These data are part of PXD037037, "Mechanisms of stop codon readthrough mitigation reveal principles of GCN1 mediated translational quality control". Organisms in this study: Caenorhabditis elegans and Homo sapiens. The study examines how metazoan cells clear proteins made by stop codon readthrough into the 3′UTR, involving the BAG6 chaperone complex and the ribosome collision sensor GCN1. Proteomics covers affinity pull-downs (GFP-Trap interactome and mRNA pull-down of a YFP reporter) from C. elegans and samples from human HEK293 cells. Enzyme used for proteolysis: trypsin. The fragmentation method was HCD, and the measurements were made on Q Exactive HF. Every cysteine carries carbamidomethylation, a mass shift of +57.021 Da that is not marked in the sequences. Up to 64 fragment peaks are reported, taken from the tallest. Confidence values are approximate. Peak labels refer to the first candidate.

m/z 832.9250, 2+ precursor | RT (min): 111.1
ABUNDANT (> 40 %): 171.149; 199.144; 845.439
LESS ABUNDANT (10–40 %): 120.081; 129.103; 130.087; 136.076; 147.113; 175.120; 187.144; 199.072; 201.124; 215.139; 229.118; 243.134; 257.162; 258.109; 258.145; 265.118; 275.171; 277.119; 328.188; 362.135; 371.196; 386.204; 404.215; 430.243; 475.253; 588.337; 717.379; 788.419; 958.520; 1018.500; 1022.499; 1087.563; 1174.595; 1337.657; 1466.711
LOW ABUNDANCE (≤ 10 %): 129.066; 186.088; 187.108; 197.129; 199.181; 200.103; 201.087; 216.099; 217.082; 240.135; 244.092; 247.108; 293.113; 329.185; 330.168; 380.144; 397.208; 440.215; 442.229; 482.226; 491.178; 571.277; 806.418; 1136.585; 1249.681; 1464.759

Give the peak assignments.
[(129.066, "GA internal"), (129.103, "y1-18"), (130.087, "y1-17"), (136.076, "imm. Y"), (147.113, "y1"), (171.149, "a2"), (199.072, "SE-18 internal"), (199.144, "b2"), (201.087, "AE internal"), (201.124, "VE-28 internal"), (215.139, "EL-28 internal"), (217.082, "SE internal"), (229.118, "VE internal"), (243.134, "EL internal"), (257.162, "y2-18"), (258.109, "EQ internal"), (258.145, "y2-17"), (265.118, "EY-28 internal"), (275.171, "y2"), (293.113, "EY internal"), (328.188, "b3"), (330.168, "SEL internal"), (362.135, "EYS-18 internal"), (371.196, "ELGA internal"), (380.144, "EYS internal"), (386.204, "y3-18"), (404.215, "y3"), (442.229, "LAEQ internal"), (475.253, "y4"), (588.337, "y5"), (717.379, "y6"), (788.419, "y7"), (845.439, "y8"), (958.520, "y9"), (1087.563, "y10"), (1174.595, "y11"), (1337.657, "y12"), (1466.711, "y13")]

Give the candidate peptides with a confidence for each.
1) VVEYSELGAELAEQK | 99%

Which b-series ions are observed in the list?
b2 and b3.